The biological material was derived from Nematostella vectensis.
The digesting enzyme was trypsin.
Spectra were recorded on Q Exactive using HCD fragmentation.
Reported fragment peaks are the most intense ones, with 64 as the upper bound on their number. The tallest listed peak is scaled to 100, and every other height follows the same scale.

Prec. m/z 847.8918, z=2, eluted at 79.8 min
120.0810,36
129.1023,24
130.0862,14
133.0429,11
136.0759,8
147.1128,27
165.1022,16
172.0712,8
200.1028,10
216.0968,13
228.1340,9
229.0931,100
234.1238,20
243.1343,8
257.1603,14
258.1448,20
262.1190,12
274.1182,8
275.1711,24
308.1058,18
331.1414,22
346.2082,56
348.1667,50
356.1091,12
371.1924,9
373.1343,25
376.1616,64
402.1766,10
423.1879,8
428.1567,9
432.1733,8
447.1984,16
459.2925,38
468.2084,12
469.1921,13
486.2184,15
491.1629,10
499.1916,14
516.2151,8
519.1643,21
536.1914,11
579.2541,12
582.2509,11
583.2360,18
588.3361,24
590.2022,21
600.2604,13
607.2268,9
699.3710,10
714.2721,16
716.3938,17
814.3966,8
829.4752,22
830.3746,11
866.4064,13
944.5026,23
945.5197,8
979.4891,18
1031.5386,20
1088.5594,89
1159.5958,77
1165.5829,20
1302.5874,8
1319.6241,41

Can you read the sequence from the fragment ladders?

Precursor: m/z 847.8918; charge: 2+; neutral mass: 1693.769 Da.

We read the y series from the C-terminus, starting from water plus a proton (19.018):
y1 147.1128: +128.0950 = K
y2 275.1711: +128.0583 = Q
y3 346.2082: +71.0371 = A
y4 459.2925: +113.0843 = L/I
y5 588.3361: +129.0436 = E
y6 716.3938: +128.0577 = Q
y7 829.4752: +113.0814 = L/I
y8 944.5026: +115.0274 = D
y9 1031.5386: +87.0360 = S
y10 1088.5594: +57.0208 = G
y11 1159.5958: +71.0364 = A
y12 1319.6241: +160.0283 = C(+57.02)
Subtract the last y ion from the whole peptide (MH+): 375.15 = a gap, left open

From a start of one proton (1.007), the b ions read from the N-terminal end:
b? 229.0931: +228.0858 = maybe M + P, or N + N; order not shown
b? 376.1616: +147.0685 = F
b? 536.1914: +160.0298 = C(+57.02)
b? 607.2268: +71.0354 = A

These singly charged ions give only part of the sequence: [228.0858]FC(+57.02)AGSDLQELAQK. Read L as L or I.

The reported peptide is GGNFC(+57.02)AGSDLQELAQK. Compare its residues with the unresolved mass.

228.0858: GGN, 228.086 by calculation
Its calculated mass is 1693.773 Da, and the precursor gives 1693.769.

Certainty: very strong, 99%
Ion assignments: [(229.0931, "b3"), (1088.5594, "y10"), (1159.5958, "y11"), (376.1616, "b4"), (346.2082, "y3"), (348.1667, "a4"), (1319.6241, "y12"), (459.2925, "y4"), (120.0810, "immonium F"), (147.1128, "y1"), (129.1023, "y1-H2O"), (588.3361, "y5"), (275.1711, "y2"), (944.5026, "y8"), (829.4752, "y7"), (519.1643, "b5-NH3"), (590.2022, "b6-NH3"), (258.1448, "y2-NH3"), (234.1238, "NF-CO internal"), (1031.5386, "y9"), (308.1058, "FC(+57.02) internal"), (716.3938, "y6"), (486.2184, "DLQE internal"), (257.1603, "y2-H2O"), (130.0862, "y1-NH3"), (262.1190, "NF internal"), (536.1914, "b5"), (133.0429, "immonium C(cam)"), (200.1028, "AQ internal"), (699.3710, "y6-NH3"), (371.1924, "LQE internal"), (607.2268, "b6"), (243.1343, "EL internal"), (172.0712, "GN internal"), (1302.5874, "y12-NH3")]
Apparently also in the isolation window: SQDTVSVITSVASNC(+57.02)K, charge 2, m/z 848.41; its peaks: b2 216.0968, b4 432.1733, y5 579.2541, y8 866.4064, y9 979.4891, y11 1165.5829